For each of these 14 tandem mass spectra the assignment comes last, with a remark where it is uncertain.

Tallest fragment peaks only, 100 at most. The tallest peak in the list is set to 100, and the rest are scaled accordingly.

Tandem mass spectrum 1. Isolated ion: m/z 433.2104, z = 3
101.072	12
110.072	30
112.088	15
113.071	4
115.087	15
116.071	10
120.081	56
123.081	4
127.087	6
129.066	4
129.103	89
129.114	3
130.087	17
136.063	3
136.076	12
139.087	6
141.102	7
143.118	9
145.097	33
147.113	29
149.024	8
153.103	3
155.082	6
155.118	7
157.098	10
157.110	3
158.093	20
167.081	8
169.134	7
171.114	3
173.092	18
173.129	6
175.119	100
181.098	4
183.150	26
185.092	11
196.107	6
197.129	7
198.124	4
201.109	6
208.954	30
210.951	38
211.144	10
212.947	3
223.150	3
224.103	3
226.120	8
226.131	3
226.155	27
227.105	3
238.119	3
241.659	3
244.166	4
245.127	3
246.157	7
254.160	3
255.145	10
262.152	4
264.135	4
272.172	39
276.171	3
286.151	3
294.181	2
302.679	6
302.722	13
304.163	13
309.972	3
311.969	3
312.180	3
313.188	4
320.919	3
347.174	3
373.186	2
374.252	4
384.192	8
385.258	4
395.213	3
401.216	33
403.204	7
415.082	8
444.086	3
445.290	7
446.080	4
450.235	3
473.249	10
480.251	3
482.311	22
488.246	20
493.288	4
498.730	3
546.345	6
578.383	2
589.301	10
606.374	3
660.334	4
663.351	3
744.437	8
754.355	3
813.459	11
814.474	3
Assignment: KVS[Phospho]KDATSPER
Certainty: 0.98
Precursor error: +1.4 ppm; Species: Neurospora crassa
Annotation: 112.088 = immonium R-17 | 129.114 = immonium R | 157.110 = y1-18 | 158.093 = y1-17 | 175.119 = y1 | 201.109 = y3(2+) | 211.144 = b2-17 | 286.151 = y2-18 | 304.163 = y2 | 384.192 = y3-17 | 401.216 = y3 | 488.246 = y4 | 589.301 = y5 | 660.334 = y6

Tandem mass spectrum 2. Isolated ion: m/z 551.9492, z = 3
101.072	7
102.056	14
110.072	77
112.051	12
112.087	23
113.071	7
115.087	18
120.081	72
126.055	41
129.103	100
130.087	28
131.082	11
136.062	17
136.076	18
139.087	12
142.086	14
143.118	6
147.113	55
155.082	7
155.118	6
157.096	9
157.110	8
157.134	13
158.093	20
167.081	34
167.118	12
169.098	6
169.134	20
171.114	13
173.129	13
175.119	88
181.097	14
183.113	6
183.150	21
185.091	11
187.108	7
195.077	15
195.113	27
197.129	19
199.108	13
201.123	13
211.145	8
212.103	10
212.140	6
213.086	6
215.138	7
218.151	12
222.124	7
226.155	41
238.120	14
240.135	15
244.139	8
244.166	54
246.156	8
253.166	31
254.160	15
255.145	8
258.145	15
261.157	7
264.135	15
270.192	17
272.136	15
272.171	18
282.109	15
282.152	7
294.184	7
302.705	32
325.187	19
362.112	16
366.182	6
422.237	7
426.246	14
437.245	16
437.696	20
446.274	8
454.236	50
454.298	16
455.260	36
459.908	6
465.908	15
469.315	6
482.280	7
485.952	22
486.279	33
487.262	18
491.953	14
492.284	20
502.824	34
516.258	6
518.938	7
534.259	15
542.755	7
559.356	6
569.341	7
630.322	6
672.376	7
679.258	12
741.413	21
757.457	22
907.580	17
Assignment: RSS[Phospho]QASISPTIASIR
Certainty: 0.40
Could also be: RSSQAS[Phospho]ISPTIASIR 0.25; RSSQASIS[Phospho]PTIASIR 0.15; RS[Phospho]SQASISPTIASIR 0.05
Species: Neurospora crassa
Annotation, assuming the first: 101.072 = immonium Q | 112.087 = immonium R-17 | 157.110 = y1-18 | 158.093 = y1-17 | 175.119 = y1 | 244.139 = b2 | 270.192 = y2-18 | 446.274 = y4 | 559.356 = y5 | 679.258 = b6-18 | 757.457 = y7

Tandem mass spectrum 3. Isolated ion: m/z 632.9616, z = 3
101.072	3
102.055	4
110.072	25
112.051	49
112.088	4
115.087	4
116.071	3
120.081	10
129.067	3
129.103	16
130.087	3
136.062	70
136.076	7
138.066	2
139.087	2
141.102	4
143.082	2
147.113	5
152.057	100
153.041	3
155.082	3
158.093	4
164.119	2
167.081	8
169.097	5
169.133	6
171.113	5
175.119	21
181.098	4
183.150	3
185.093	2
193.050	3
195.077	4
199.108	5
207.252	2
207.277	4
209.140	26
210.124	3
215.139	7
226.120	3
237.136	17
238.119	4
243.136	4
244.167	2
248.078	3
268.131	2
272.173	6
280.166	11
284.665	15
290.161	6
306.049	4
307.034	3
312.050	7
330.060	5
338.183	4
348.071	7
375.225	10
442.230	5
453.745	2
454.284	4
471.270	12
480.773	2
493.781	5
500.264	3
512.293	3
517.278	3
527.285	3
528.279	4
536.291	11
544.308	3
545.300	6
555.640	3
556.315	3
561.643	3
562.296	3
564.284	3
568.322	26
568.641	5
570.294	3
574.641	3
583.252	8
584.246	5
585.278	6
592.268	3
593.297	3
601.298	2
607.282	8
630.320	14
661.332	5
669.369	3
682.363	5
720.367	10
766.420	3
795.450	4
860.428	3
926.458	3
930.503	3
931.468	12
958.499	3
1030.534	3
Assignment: RLGQGTS[Phospho]IAS[Phospho]PTPPAQR
Certainty: 0.55
Could also be: RLGQGT[Phospho]SIAS[Phospho]PTPPAQR 0.35
Species: Neurospora crassa
Annotation, assuming the first: 101.072 = immonium Q | 112.088 = immonium R-17 | 158.093 = y1-17 | 175.119 = y1 | 284.665 = y5(2+) | 453.745 = y9-98(2+) | 471.270 = y4 | 512.293 = b5 | 568.322 = y5 | 669.369 = y6 | 682.363 = b7-98 | 766.420 = y7 | 795.450 = b8-98

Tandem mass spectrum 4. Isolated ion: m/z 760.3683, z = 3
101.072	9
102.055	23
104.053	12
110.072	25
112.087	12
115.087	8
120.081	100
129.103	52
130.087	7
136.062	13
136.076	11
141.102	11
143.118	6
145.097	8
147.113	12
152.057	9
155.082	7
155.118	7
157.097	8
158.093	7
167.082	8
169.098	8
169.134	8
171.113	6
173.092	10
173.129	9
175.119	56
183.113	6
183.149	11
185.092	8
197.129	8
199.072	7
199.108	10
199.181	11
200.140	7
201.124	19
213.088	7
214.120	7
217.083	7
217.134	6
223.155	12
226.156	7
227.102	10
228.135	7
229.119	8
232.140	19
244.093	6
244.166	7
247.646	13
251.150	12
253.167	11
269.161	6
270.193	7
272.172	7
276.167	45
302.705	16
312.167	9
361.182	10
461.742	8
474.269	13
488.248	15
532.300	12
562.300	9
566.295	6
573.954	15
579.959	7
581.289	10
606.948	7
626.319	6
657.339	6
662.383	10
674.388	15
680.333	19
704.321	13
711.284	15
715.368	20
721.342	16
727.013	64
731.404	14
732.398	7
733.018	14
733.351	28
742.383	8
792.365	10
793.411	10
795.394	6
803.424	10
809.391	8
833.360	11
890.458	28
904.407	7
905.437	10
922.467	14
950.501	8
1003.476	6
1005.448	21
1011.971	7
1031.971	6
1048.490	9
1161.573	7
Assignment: IRPAS[Phospho]TVENLITAESEPDTR
Certainty: 0.55
Could also be: IRPAST[Phospho]VENLITAESEPDTR 0.40
Species: Neurospora crassa
Annotation, assuming the first: 102.055 = immonium E | 112.087 = immonium R-17 | 158.093 = y1-17 | 175.119 = y1 | 253.167 = b2-17 | 270.193 = b2 | 276.167 = y2 | 488.248 = y4 | 532.300 = b10-98(2+) | 581.289 = b10(2+) | 704.321 = y6 | 715.368 = b13-17(2+) | 833.360 = y7 | 904.407 = y8 | 950.501 = b9-98 | 1005.448 = y9 | 1048.490 = b9 | 1161.573 = b10

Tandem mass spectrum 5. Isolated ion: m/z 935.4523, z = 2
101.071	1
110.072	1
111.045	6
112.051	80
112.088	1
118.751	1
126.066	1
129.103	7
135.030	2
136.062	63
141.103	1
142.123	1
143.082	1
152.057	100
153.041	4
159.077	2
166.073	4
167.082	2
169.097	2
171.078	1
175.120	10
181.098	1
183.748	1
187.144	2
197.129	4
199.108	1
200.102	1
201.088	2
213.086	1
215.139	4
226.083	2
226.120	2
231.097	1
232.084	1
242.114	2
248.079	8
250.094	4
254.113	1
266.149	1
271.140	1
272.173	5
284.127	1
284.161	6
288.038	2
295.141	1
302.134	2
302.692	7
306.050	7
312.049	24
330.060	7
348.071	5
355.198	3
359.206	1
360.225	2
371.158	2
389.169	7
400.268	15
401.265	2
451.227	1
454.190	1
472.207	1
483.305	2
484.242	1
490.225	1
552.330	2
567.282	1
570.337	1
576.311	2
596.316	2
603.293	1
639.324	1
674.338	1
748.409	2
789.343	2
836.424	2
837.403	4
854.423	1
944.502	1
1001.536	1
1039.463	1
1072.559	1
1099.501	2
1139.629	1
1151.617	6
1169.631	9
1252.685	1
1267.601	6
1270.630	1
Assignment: LTSAETPAGSTSVST[Phospho]PKR
Certainty: 0.90
Could also be: LTSAETPAGSTSVS[Phospho]TPKR 0.05
Precursor error: +1.0 ppm; Species: Neurospora crassa
Annotation, assuming the first: 112.088 = immonium R-17 | 175.120 = y1 | 187.144 = a2 | 197.129 = b2-18 | 215.139 = b2 | 284.161 = b3-18 | 355.198 = b4-18 | 400.268 = y3 | 483.305 = y4-98 | 484.242 = b5-18 | 570.337 = y5-98 | 603.293 = b6 | 837.403 = y7-17 | 854.423 = y7 | 944.502 = y9-98 | 1001.536 = y10-98 | 1072.559 = y11-98 | 1099.501 = y10 | 1169.631 = y12-98 | 1267.601 = y12

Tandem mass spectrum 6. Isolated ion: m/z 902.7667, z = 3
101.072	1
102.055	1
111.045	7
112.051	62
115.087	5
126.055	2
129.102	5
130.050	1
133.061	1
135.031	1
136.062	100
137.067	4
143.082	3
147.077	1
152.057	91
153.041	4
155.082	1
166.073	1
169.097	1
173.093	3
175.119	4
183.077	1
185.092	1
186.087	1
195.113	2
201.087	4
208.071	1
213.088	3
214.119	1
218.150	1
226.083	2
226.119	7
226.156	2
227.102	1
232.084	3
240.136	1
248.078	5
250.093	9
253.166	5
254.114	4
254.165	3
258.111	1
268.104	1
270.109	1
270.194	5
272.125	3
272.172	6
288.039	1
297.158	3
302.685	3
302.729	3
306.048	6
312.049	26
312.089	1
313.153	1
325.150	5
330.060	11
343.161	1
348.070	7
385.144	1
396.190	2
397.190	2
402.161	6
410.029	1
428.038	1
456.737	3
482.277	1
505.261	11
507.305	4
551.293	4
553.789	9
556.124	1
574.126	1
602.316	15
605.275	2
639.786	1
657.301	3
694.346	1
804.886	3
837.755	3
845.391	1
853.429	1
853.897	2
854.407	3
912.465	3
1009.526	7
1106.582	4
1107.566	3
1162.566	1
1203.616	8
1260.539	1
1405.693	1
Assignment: LRPGTGNTNAES[Phospho]PQPPPPQQQQQR
Certainty: 0.70
Could also be: LRPGT[Phospho]GNTNAESPQPPPPQQQQQR 0.10; LRPGTGNT[Phospho]NAESPQPPPPQQQQQR 0.05
Species: Neurospora crassa
Annotation, assuming the first: 101.072 = immonium Q | 102.055 = immonium E | 175.119 = y1 | 253.166 = b2-17 | 270.194 = b2 | 456.737 = y7(2+) | 505.261 = y8(2+) | 507.305 = b5-18 | 553.789 = y9(2+) | 602.316 = y10(2+) | 639.786 = b12(2+) | 853.897 = y14-18(2+) | 912.465 = y7 | 1009.526 = y8 | 1106.582 = y9 | 1203.616 = y10 | 1260.539 = b12-18 | 1405.693 = b14-98

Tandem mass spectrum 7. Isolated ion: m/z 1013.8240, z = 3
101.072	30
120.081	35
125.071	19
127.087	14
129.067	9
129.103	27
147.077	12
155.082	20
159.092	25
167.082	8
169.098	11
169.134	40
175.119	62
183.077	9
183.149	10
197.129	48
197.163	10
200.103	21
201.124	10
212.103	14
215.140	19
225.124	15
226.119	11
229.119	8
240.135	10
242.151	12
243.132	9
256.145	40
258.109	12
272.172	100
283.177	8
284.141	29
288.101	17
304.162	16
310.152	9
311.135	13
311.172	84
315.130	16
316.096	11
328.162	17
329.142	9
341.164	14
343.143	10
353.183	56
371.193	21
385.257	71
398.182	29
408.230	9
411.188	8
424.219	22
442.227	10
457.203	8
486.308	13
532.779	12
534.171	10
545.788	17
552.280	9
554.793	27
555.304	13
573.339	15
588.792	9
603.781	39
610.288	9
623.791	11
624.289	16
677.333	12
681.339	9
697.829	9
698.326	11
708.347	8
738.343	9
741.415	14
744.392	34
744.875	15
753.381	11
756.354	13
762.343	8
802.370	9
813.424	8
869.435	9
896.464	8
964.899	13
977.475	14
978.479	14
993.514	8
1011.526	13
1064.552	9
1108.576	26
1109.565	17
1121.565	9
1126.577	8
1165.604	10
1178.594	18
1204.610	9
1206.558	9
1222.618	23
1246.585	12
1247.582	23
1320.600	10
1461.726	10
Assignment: EIQAQEGISGLPVNPWGGPPTS[Phospho]GNSTPLR
Certainty: 0.90
Could also be: EIQAQEGISGLPVNPWGGPPT[Phospho]SGNSTPLR 0.10
Precursor error: +0.1 ppm; Species: Neurospora crassa
Annotation, assuming the first: 101.072 = immonium Q | 159.092 = immonium W | 175.119 = y1 | 212.103 = int GGP | 215.140 = a2 | 225.124 = b2-18 | 243.132 = b2 | 311.172 = int PVN | 315.130 = int QEG | 328.162 = int QAQ | 341.164 = int PWG | 353.183 = b3-18 | 371.193 = b3 | 385.257 = y3 | 398.182 = int NPW | 424.219 = b4-18 | 442.227 = b4 | 457.203 = int QAQE | 486.308 = y4 | 552.280 = b5-18 | 554.793 = y11-98(2+) | 573.339 = y5 | 603.781 = y11(2+) | 738.343 = b7-18 | 744.392 = y7 | 753.381 = y15-98(2+) | 756.354 = b7 | 802.370 = y15(2+) | 813.424 = y8-98 | 869.435 = b8 | 993.514 = y20-98(2+) | 1011.526 = y10-98 | 1108.576 = b11-18 | 1109.565 = b11-17 | 1126.577 = b11 | 1165.604 = y12-98 | 1206.558 = y11 | 1222.618 = y13-98 | 1320.600 = y13

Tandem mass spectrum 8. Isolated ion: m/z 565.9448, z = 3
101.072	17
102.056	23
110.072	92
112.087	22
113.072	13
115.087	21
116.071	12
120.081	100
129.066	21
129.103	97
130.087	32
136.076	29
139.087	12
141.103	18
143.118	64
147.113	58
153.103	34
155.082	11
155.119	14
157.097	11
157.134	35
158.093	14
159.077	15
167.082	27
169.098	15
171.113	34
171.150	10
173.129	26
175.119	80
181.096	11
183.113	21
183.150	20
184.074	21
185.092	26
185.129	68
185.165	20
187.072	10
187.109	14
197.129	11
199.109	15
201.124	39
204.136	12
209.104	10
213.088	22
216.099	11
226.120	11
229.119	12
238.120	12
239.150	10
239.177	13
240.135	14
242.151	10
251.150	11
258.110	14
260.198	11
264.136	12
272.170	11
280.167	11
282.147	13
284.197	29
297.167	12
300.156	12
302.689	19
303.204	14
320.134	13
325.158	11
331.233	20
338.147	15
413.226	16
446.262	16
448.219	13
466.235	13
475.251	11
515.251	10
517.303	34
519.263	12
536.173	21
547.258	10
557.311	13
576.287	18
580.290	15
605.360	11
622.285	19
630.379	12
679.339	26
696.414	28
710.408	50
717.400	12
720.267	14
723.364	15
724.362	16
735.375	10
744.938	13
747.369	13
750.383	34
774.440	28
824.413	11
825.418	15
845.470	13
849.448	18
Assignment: SST[Phospho]PTPSIAGSLADALK
Certainty: 0.35
Could also be: SSTPT[Phospho]PSIAGSLADALK 0.15; SS[Phospho]TPTPSIAGSLADALK 0.15; S[Phospho]STPTPSIAGSLADALK 0.10
Species: Neurospora crassa
Annotation, assuming the first: 129.103 = y1-18 | 130.087 = y1-17 | 147.113 = y1 | 258.110 = b3-98 | 260.198 = y2 | 331.233 = y3 | 446.262 = y4 | 517.303 = y5 | 536.173 = b5-18 | 630.379 = y6 | 717.400 = y7 | 720.267 = b7-18 | 774.440 = y8 | 824.413 = b9-98 | 845.470 = y9

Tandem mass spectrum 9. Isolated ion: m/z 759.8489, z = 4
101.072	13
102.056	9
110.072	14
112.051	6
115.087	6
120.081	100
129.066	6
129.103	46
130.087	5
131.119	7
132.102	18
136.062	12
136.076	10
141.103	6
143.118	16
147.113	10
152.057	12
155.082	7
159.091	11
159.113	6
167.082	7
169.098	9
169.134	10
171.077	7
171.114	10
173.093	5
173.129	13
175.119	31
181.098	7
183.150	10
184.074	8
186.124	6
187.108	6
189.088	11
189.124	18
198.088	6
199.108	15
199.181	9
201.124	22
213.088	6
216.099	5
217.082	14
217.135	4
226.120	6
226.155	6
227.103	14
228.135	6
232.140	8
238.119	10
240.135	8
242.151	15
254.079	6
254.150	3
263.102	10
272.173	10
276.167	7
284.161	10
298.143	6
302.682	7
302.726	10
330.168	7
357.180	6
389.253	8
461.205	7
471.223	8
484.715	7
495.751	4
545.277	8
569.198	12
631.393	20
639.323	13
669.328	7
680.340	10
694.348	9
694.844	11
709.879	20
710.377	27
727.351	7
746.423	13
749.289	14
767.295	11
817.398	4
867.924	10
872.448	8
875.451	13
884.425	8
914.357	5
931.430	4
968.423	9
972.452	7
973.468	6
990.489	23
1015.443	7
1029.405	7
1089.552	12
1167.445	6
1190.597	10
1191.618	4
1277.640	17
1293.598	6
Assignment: KGSDT[Phospho]PTFDSSVTDLQSTVDEDGGKLTR
Certainty: 0.55
Could also be: KGS[Phospho]DTPTFDSSVTDLQSTVDEDGGKLTR 0.45
Species: Neurospora crassa
Annotation, assuming the first: 101.072 = immonium Q | 102.056 = immonium E | 120.081 = immonium F | 169.098 = b2-17 | 175.119 = y1 | 186.124 = b2 | 276.167 = y2 | 330.168 = int TDL | 357.180 = int DLQ | 389.253 = y3 | 461.205 = int PTFD | 471.223 = b5-98 | 495.751 = y9(2+) | 545.277 = y10(2+) | 569.198 = b5 | 631.393 = y6 | 639.323 = y12(2+) | 669.328 = b7-98 | 694.348 = y13-18(2+) | 694.844 = y13-17(2+) | 746.423 = y7 | 749.289 = b7-18 | 767.295 = b7 | 817.398 = y15(2+) | 867.924 = y16(2+) | 875.451 = y8 | 914.357 = b8 | 931.430 = b9-98 | 973.468 = y9-17 | 990.489 = y9 | 1015.443 = b19-17(2+) | 1029.405 = b9 | 1089.552 = y10 | 1190.597 = y11 | 1277.640 = y12

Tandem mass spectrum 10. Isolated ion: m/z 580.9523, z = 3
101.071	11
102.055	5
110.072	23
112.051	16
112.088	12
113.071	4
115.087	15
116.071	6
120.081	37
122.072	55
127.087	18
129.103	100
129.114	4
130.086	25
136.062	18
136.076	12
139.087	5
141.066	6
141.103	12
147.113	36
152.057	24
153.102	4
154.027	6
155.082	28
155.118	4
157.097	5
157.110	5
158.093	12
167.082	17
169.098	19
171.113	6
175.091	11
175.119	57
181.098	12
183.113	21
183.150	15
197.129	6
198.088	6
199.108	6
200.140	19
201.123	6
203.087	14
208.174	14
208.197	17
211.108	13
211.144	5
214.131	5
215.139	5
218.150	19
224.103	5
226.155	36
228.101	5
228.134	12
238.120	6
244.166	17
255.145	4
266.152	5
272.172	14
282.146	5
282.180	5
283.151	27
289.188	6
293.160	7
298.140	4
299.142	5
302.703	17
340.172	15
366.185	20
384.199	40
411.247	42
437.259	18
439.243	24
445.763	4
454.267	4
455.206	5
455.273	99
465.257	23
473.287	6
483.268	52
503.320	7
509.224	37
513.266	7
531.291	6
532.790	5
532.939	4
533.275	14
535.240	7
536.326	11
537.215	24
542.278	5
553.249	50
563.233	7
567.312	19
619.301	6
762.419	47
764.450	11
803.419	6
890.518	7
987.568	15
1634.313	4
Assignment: QVT[Phospho]PTM[Oxidation]PKPEFITR
Certainty: 0.85
Could also be: QVTPT[Phospho]M[Oxidation]PKPEFITR 0.05
Precursor error: +1.9 ppm; Species: Neurospora crassa
Annotation, assuming the first: 101.071 = a1 | 102.055 = immonium E | 112.088 = immonium R-17 | 120.081 = immonium F | 129.114 = immonium R | 157.110 = y1-18 | 158.093 = y1-17 | 175.119 = y1 | 200.140 = a2 | 211.108 = b2-17 | 228.134 = b2 | 445.763 = y7(2+) | 536.326 = y4 | 762.419 = y6 | 890.518 = y7 | 987.568 = y8

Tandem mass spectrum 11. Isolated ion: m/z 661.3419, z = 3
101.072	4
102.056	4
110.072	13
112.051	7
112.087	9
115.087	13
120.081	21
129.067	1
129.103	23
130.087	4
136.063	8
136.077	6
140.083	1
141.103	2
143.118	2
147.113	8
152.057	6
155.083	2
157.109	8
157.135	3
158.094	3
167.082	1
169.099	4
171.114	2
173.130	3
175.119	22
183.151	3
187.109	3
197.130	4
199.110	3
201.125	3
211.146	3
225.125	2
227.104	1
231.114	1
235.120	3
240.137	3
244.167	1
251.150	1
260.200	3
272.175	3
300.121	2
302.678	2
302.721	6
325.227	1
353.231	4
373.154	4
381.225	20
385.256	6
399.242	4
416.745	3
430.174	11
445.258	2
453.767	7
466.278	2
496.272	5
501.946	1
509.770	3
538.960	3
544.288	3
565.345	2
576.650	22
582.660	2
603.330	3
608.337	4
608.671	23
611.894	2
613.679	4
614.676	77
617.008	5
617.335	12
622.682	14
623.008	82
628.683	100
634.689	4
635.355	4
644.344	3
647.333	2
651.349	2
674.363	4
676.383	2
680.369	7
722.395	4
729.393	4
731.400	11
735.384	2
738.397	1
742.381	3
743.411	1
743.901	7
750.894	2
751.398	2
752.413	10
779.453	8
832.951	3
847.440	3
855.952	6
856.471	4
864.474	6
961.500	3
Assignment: [Gln->pyro-Glu]-QLRPPTRGS[Phospho]EQQRPLR
Certainty: 0.98
Precursor error: +1.6 ppm; Species: Neurospora crassa
Annotation: 101.072 = immonium Q | 102.056 = immonium E | 112.087 = immonium R-17 | 157.109 = y1-18 | 158.094 = y1-17 | 175.119 = y1 | 197.130 = a2 | 225.125 = b2 | 353.231 = a3 | 381.225 = b3 | 385.256 = y3 | 399.242 = y6(2+) | 416.745 = b7(2+) | 445.258 = b8(2+) | 544.288 = b10-98(2+) | 628.683 = precursor-98(3+) | 676.383 = b6 | 752.413 = y13-98(2+)

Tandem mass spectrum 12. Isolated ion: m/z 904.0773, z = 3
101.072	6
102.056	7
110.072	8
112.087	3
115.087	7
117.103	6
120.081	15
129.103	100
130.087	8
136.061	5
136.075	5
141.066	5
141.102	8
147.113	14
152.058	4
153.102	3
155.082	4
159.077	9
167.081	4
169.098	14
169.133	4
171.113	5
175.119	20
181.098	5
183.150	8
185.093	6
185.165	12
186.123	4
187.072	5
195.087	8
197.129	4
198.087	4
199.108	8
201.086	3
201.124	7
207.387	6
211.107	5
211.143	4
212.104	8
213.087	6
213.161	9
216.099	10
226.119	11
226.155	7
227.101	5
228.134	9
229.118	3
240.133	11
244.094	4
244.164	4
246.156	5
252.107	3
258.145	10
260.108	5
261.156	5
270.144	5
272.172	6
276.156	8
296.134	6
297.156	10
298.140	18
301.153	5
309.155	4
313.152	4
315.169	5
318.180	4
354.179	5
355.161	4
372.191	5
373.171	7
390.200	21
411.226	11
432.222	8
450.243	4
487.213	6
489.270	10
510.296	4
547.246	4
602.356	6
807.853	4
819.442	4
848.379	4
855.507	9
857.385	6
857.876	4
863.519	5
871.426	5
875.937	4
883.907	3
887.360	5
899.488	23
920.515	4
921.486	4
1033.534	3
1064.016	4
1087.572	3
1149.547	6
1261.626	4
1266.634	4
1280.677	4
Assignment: GEKGDSSAGSRPDSAT[Phospho]EVPAELVNEK
Certainty: 0.35
Could also be: GEKGDSSAGSRPDS[Phospho]ATEVPAELVNEK 0.25; GEKGDS[Phospho]SAGSRPDSATEVPAELVNEK 0.10; GEKGDSS[Phospho]AGSRPDSATEVPAELVNEK 0.10
Annotation, assuming the first: 102.056 = immonium E | 112.087 = immonium R-17 | 129.103 = y1-18 | 130.087 = y1-17 | 147.113 = y1 | 159.077 = a2 | 187.072 = b2 | 198.087 = int SAG-18 | 216.099 = int SAG | 258.145 = y2-18 | 276.156 = y2 | 297.156 = b3-18 | 298.140 = b3-17 | 301.153 = int KGD | 315.169 = b3 | 354.179 = b4-18 | 355.161 = b4-17 | 372.191 = b4 | 373.171 = y3-17 | 390.200 = y3 | 411.226 = int PAEL | 450.243 = y8(2+) | 487.213 = b5 | 489.270 = y4 | 510.296 = int PAELV | 602.356 = y5 | 807.853 = b17-98(2+) | 857.385 = b18-98(2+) | 871.426 = precursor-98(3+) | 899.488 = y8 | 1149.547 = y23-98(2+)

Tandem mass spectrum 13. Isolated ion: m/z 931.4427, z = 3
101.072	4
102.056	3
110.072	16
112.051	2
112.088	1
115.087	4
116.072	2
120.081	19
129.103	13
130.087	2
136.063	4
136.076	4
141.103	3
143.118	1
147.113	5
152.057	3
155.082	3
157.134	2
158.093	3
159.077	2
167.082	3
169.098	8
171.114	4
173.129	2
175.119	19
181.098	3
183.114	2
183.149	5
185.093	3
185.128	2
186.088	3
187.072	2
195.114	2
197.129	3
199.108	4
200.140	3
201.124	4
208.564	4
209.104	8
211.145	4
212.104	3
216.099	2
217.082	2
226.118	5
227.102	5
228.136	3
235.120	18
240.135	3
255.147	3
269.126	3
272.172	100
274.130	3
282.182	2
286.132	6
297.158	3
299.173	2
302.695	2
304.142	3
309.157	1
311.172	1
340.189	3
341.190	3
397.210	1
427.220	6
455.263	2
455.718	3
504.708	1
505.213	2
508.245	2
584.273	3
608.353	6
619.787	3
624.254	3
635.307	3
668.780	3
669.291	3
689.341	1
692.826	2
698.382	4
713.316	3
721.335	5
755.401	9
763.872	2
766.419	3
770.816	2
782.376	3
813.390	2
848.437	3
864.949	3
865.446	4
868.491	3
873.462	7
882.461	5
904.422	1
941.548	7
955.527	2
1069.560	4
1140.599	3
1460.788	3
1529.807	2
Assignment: HASRNS[Phospho]FQSTSAAGGLANSLGPTIDPR
Certainty: 0.50
Could also be: HAS[Phospho]RNSFQSTSAAGGLANSLGPTIDPR 0.45
Species: Neurospora crassa
Annotation, assuming the first: 101.072 = immonium Q | 110.072 = immonium H | 112.088 = immonium R-17 | 120.081 = immonium F | 143.118 = int GL-28 | 155.082 = int GP | 157.134 = int LA-28 | 158.093 = y1-17 | 159.077 = int AS | 171.114 = int GL | 173.129 = int SL-28 | 175.119 = y1 | 181.098 = int PT-18 | 183.114 = int SL-18 | 185.128 = int LA | 186.088 = int AN | 199.108 = int PT | 201.124 = int SL | 209.104 = b2 | 216.099 = int QS | 228.136 = int GGL | 255.147 = y2-17 | 272.172 = y2 | 299.173 = int LAN | 427.220 = int PTID | 455.718 = b8-98(2+) | 504.708 = b8(2+) | 635.307 = b6-98 | 668.780 = b12-18(2+) | 692.826 = b14-98(2+) | 698.382 = y6 | 721.335 = b15-98(2+) | 755.401 = y7 | 782.376 = b7-98 | 813.390 = b17-98(2+) | 868.491 = y8 | 955.527 = y9 | 1069.560 = y10 | 1140.599 = y11

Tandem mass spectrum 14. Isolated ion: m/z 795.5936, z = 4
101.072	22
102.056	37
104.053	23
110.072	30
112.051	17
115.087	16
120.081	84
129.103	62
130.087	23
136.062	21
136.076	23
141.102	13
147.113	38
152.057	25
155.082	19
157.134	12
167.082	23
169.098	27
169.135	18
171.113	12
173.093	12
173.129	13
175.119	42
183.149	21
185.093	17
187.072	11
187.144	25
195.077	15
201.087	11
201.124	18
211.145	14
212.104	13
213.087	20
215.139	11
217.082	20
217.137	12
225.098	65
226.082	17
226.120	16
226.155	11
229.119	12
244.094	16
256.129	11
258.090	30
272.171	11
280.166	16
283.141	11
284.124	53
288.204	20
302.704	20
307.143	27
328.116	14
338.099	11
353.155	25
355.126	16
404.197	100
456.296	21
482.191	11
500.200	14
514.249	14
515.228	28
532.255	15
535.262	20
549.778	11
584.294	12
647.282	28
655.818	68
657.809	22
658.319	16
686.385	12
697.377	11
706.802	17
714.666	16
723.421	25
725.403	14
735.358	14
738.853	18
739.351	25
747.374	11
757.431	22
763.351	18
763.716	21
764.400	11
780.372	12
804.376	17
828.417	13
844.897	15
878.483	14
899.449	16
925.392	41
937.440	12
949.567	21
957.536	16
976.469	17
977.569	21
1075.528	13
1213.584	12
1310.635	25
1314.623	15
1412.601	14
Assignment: SHQLS[Phospho]PDRAPQDPGETDETLMFDQPC[Carbamidomethyl]K
Certainty: 0.90
Precursor error: +2.5 ppm; Species: Neurospora crassa
Annotation: 101.072 = immonium Q | 102.056 = immonium E | 104.053 = immonium M | 110.072 = immonium H | 120.081 = immonium F | 129.103 = y1-18 | 130.087 = y1-17 | 147.113 = y1 | 225.098 = b2 | 284.124 = int PGE | 307.143 = y2 | 353.155 = b3 | 404.197 = y3 | 500.200 = int PGETD | 515.228 = y4-17 | 532.255 = y4 | 535.262 = b5-98 | 647.282 = y5 | 657.809 = b12-98(2+) | 706.802 = b12(2+) | 925.392 = y7 | 1314.623 = b12-98 | 1412.601 = b12

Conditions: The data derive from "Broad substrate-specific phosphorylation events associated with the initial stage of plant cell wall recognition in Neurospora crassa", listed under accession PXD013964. The sample was sourced from Neurospora crassa. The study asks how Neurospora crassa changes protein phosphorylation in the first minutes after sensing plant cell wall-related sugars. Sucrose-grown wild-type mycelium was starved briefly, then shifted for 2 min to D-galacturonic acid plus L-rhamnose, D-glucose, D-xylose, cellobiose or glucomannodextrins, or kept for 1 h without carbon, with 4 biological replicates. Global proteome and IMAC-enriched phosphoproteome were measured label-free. The peptides result from digestion with trypsin. Measurements were performed with Q Exactive as the instrument.